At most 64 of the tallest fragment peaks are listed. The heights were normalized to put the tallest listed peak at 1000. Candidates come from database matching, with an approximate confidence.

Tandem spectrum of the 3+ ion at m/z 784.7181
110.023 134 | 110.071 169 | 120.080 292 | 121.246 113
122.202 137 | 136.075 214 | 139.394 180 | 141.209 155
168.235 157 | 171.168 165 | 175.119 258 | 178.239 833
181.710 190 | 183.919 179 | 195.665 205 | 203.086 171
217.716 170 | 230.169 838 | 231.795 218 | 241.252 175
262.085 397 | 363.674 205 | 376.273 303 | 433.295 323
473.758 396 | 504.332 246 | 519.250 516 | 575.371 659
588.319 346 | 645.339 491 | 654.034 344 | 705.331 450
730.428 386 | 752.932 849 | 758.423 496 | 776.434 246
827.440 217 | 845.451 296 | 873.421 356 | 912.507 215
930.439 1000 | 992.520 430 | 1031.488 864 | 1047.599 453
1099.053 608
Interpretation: K[+229.1629]DDGISFSNQTGPAWAGSER (0.99)
PTMs: a TMT 6/10/11-plex tag on K1
Chemical formula: C98[13C]4H155N28[15N]O35
Theoretical neutral mass: 2351.1345 Da
Mass error: -0.9 ppm
Share of listed intensity explained: 45%
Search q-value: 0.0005
Taxon: Felis catus
Observed mass: 2351.132 Da
Residues the ladder does not order: K1-D3, S8-Q10, P13-A14, A16-E19
Fragment ions:
  930.439 y9
  1031.488 y10
  230.169 intact tag
  519.250 y5
  758.423 b5
  645.339 b4
  705.331 y6
  992.520 b7
  730.428 a5
  873.421 y8
  588.319 b3
  845.451 b6
  120.080 imm(F)
  175.119 y1
  827.440 b6-H2O

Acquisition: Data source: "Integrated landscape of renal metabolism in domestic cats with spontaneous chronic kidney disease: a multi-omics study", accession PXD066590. The biological source of the sample is Felis catus. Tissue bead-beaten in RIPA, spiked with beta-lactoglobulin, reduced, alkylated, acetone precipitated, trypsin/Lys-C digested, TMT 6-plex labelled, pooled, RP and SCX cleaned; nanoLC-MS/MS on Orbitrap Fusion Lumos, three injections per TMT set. Sample conditions: material: kidney cortex. The peptides come from proteins digested with trypsin. MS/MS acquired on Orbitrap Fusion Lumos.